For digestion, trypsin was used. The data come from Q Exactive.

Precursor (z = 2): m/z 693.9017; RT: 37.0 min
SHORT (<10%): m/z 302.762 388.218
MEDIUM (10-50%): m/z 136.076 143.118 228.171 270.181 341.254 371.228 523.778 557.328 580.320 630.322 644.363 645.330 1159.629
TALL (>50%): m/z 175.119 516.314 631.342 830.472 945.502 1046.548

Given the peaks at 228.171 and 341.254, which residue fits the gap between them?
Between the peaks lies a gap of 113.083, matching leucine or isoleucine (L/I), for which the residue mass is 113.084.

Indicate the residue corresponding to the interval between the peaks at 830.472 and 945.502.
They sit 115.030 apart, and that matches asparagine (N) with deamidation (residue mass 115.027).

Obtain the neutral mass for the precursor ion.
The m/z less the proton mass (1.00728), all multiplied by 2, is 1385.789 Da.

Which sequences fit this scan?
* VKLTN[Deamidated]AKN[Deamidated]LVER | 0.99

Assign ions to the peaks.
ion	m/z
y1	175.119
y7	830.472
y9	1046.548
y4	516.314
y8	945.502
y5	631.342
y10 2+	580.320
b2	228.171
y10	1159.629
y9 2+	523.778
b3	341.254
b5	557.328
y11 2+	644.363

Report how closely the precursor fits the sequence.
Theoretical m/z = 693.9012, thus error = +0.7 ppm.

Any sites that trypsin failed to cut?
The enzyme failed to cut after K2 and K7, giving a count of 2.

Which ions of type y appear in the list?
y1, y4, y5, y7, y8, y9, y10 and y11.